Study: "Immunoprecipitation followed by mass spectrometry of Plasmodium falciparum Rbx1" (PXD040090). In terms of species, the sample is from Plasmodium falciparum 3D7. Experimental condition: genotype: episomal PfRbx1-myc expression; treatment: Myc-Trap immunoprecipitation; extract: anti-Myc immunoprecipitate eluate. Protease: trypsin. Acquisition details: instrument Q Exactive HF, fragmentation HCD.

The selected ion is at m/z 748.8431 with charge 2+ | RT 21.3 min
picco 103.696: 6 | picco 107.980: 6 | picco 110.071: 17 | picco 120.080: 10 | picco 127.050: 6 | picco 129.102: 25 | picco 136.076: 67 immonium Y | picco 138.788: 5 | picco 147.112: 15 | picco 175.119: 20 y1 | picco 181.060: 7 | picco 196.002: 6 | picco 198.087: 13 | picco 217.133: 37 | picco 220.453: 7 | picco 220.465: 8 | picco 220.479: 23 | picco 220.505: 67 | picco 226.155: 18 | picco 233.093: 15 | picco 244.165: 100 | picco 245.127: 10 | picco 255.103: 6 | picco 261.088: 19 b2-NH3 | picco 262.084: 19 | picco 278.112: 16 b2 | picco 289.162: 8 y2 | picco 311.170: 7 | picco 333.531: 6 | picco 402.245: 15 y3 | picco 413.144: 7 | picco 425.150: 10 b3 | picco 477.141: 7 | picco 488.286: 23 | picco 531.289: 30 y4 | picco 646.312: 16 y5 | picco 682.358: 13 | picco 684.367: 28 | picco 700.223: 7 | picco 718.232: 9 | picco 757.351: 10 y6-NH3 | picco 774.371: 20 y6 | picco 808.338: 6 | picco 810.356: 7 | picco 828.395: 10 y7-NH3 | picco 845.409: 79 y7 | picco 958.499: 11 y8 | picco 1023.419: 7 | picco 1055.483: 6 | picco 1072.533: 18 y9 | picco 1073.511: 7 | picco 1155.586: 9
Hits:
#1 YNM(ox)NIAQDEINR, firm, 99%
Chemical formula: C61H97N19O23S; Error: -0.6 ppm; Matched intensity: 38%; Cleavages seen: 10 of 11; Protein: Rhoptry neck protein 3 (PF3D7_1252100, Q8I4R5); Protein's organism: Plasmodium falciparum; Precursor neutral mass: 1495.672 Da; Residues whose order the peaks leave open: Y1-N2